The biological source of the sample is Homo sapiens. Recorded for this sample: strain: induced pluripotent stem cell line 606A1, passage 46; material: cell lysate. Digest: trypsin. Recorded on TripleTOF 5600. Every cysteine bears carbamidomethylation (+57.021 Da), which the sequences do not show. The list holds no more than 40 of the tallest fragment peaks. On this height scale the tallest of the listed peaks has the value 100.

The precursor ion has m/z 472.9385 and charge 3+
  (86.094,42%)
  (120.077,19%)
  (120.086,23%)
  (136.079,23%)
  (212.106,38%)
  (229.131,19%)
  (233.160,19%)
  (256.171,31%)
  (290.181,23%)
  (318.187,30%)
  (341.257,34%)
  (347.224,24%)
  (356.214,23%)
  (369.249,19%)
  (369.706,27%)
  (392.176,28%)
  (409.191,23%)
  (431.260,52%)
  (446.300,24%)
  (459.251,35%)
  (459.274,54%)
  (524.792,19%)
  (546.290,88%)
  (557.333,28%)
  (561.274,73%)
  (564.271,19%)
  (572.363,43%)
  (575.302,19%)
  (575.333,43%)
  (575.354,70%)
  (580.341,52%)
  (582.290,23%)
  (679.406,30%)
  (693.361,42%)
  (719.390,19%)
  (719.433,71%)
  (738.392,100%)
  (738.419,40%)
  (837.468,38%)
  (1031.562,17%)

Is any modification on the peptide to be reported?
The answer is no.

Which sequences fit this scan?
LAALPNVYEVISK (confidence 0.99)

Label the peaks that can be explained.
L/I immonium	86.094
Y immonium	136.079
y3	347.224
b4	369.249
y6(2+)	369.706
int. VYE	392.176
y4	446.300
y9(2+)	524.792
y5-18	557.333
y5	575.333
b6	580.341
b7	679.406
y6	738.392
y7	837.468

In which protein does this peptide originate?
DNA replication licensing factor MCM5 (MCM5, P33992), residues 325 to 337.